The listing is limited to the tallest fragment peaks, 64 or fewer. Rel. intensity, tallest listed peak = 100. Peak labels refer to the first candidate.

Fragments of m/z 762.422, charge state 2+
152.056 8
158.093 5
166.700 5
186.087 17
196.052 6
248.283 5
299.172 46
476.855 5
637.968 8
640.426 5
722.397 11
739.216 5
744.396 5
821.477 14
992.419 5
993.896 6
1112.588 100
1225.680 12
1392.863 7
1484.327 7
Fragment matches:
158.09,a2
186.09,b2
299.17,b3
722.40,y6
821.48,y7
1112.59,y10
1225.68,y11
Sequence: NALIGAYVPFGVFR (fairly high)
PTMs: none | Molecular formula: C74H110N18O17 | Calculated mass: 1522.8296 Da | Matched intensity: 72% | Bond coverage: 5 of 13 | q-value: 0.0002 | Protein: Exportin-7 (xpo-7, Q18476) | Measured neutral mass: 1522.829 Da

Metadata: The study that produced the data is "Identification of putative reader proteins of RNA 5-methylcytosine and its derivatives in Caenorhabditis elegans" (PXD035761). In terms of species, the sample is from Caenorhabditis elegans. Recorded for this sample: material: whole worm lysate, RNA bait pulldown; time: gravid adult; medium: NGM plates with E. coli HB101. Digest: trypsin. The instrument used was Q Exactive. Peaks come from MaxQuant's processed lists, in which most multiply charged fragments are given as 1+.